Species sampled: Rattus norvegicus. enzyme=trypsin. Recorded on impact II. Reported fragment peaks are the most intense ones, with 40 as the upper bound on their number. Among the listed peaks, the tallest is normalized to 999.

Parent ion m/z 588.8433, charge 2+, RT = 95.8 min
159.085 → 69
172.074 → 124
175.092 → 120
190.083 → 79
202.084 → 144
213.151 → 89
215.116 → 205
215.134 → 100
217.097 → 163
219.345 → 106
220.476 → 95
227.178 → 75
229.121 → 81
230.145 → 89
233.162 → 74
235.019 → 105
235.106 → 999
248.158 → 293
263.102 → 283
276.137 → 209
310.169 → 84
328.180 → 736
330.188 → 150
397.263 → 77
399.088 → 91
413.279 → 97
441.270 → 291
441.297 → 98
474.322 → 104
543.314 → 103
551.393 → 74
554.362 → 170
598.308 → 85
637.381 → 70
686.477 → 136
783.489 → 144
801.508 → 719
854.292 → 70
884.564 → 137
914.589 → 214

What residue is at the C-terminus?
That is lysine (K).

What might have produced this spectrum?
DFIDVLLLTK - confident, 99%

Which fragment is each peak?
230.145  y2-H2O
235.106  a2
248.158  y2
263.102  b2
441.270  internal IDVL
474.322  y4
686.477  y6
783.489  y7-H2O
801.508  y7
914.589  y8